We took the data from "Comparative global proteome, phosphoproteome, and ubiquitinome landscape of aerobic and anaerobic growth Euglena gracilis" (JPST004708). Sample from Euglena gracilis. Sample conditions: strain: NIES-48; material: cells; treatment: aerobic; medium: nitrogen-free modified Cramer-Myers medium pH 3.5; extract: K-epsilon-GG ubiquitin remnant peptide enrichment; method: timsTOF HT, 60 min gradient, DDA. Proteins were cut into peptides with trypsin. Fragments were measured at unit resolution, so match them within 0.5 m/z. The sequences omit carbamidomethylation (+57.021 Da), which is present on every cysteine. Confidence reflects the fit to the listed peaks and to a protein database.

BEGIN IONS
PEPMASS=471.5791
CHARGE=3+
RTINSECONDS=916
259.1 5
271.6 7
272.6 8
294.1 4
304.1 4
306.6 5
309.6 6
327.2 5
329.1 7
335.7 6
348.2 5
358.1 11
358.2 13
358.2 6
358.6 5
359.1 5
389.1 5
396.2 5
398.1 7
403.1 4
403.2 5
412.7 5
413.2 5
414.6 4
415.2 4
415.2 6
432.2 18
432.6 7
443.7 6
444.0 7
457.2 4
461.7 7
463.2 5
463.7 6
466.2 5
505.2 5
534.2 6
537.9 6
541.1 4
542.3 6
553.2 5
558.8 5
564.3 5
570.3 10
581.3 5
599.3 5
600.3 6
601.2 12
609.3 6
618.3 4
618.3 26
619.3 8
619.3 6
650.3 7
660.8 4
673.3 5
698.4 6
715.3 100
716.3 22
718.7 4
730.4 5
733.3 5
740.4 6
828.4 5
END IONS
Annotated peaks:
* 304.1 = y2
* 358.2 = y5^2
* 432.2 = y3
* 570.3 = b5
* 601.2 = y4-NH3
* 618.3 = y4
* 619.3 = y4 13C
* 715.3 = y5
* 716.3 = y5 13C
Putative peptide: LKNDVQPWQER
Confidence: 99%
Elemental formula: C62H97N19O19 | Intensity explained: 41% | Bonds covered: 5 of 10 | From protein: Photosystem II CP43 reaction center protein (psbC, P05700) | Measured neutral mass: 1411.715 Da | Order not fixed by the main ion series: L1-V5, E10-R11